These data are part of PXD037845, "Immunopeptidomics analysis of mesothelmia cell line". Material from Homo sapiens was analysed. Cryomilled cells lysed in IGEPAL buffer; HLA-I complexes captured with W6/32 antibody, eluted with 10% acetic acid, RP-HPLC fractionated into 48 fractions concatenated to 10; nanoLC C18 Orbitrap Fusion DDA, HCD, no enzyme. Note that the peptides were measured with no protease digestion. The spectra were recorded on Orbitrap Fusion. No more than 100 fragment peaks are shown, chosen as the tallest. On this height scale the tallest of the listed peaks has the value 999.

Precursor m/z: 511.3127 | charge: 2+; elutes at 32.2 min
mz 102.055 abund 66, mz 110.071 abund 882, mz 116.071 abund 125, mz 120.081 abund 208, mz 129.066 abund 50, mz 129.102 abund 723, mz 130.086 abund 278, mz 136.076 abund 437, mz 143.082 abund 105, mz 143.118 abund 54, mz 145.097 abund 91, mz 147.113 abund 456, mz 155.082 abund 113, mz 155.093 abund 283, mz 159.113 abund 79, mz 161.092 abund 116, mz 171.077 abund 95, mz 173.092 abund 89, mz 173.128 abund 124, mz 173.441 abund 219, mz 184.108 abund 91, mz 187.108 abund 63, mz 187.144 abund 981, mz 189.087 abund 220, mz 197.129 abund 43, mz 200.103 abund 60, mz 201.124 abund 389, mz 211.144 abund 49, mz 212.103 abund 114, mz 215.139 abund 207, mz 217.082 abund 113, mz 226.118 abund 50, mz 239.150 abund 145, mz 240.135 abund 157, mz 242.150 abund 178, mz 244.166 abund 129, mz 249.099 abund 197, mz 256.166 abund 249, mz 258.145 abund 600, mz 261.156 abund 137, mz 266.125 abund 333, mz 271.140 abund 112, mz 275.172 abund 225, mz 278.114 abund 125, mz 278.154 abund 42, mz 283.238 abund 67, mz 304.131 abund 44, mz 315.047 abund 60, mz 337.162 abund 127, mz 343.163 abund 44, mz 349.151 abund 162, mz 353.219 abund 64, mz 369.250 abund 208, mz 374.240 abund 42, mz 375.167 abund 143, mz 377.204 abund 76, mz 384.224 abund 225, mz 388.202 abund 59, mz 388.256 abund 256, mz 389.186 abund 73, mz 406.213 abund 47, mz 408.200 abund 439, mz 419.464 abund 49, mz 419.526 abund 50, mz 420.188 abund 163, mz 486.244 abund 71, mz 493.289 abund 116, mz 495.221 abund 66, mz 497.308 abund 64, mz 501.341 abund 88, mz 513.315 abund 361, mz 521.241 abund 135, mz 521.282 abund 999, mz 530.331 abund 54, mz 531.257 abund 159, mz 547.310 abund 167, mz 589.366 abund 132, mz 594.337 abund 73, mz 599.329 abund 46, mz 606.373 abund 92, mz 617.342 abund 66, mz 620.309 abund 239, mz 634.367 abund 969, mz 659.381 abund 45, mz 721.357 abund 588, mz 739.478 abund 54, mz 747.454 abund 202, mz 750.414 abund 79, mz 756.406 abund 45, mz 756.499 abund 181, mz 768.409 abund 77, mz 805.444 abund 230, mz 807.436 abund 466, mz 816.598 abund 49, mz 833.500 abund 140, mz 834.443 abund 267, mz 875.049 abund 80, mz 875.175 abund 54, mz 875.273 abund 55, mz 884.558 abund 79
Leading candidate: HQAAIIIQK (0.99)
Modified residues: none | Elemental formula: C46H80N14O12 | Error: +2.8 ppm | Backbone bonds with an ion: 8 of 8 | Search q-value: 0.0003 | Protein: Abnormal spindle-like microcephaly-associated protein (ASPM, Q8IZT6) | Position in protein: 2625-2633 | Taxon: Homo sapiens | Measured neutral mass: 1020.611 Da | Order taken from the database: none
Peaks accounted for:
147.113: y1 +K
275.172: y2 +Q
388.256: y3 +I
501.341: y4 +I
756.499: y7 +AAI
884.558: y8 +Q
266.125: b2 +HQ
337.162: b3 +A
408.200: b4 +A
521.282: b5 +I
634.367: b6 +I
747.454: b7 +I
129.102: y1-H2O
130.086: y1-NH3
258.145: y2-NH3
739.478: y7-NH3
249.099: b2-NH3
617.342: b6-NH3
493.289: a5
606.373: a6
256.166: AAI internal
271.140: QAA internal
369.250: AAII internal
384.224: QAAI internal
110.071: immonium H
Probably co-isolated: STITVDQMK (2+, m/z 511.76): b2 189.087, y2 278.154, y3 406.213, y4 521.241, y5 620.309, y6 721.357, y7 834.443